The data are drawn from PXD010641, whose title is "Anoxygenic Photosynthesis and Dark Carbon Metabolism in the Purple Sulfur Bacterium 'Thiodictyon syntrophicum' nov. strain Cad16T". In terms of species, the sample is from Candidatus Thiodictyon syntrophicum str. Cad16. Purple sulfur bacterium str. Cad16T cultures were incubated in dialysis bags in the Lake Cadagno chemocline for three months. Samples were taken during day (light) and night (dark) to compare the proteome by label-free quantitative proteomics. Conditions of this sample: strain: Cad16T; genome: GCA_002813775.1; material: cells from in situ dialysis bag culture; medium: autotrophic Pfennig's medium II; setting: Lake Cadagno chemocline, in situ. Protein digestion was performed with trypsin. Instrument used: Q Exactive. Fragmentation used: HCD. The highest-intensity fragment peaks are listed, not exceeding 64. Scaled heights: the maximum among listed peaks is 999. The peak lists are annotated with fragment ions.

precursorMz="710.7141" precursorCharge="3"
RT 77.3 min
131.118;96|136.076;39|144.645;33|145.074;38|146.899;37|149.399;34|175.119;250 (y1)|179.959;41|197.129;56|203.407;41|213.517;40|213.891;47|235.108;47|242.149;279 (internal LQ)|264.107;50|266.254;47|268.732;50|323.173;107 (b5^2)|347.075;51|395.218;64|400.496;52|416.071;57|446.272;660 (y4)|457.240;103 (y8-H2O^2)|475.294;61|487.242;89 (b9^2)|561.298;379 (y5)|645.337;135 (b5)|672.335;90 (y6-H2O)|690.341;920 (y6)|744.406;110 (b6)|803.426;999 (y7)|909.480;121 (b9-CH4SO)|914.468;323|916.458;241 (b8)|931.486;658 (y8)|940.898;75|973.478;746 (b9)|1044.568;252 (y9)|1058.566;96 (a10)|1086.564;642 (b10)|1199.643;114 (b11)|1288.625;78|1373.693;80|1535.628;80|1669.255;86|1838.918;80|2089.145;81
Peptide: RLEVM(ox)VGDGLLQIEDGTIR
Confidence: high
Molecular formula: C90H156N26O31S; Theoretical neutral mass: 2129.1151 Da; Error: +2.5 ppm; Bonds covered: 11 of 18; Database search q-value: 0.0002; Source protein: Coproporphyrinogen-III oxidase (THSYN_17785, A0A2K8UAL3); Protein positions: 410-428; Observed mass: 2129.120 Da